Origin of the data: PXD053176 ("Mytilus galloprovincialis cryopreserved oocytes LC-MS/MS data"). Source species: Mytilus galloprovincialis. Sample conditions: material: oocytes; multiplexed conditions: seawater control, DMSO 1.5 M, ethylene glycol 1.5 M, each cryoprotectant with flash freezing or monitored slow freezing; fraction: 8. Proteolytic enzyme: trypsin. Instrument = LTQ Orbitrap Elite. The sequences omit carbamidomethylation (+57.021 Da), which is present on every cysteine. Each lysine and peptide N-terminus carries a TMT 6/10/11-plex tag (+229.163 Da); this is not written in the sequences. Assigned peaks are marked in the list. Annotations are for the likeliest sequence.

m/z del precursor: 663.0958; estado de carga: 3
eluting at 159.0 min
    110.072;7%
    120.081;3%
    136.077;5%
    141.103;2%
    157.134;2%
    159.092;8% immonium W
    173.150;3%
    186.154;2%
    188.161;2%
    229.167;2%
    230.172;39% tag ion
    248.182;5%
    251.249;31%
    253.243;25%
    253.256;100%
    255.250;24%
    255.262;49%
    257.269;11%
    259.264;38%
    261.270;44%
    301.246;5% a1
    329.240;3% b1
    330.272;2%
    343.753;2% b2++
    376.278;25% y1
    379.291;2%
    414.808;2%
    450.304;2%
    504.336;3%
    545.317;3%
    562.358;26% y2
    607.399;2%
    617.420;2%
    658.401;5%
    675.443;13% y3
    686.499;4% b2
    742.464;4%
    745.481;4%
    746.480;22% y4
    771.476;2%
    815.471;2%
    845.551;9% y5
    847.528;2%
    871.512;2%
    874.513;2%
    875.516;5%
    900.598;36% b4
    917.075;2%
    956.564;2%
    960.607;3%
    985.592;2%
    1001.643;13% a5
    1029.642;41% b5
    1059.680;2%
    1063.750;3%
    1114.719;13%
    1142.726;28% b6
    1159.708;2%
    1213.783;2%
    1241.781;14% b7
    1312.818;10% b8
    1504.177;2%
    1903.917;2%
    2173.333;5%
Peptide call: VKVDEIVALWK (prob. 0.99)
Mods: only the fixed ones
Monoisotopic mass: 1986.2486 Da
Precursor error: +8.5 ppm
Measured neutral mass: 1986.266 Da
Order not shown by the fragments: V3-D4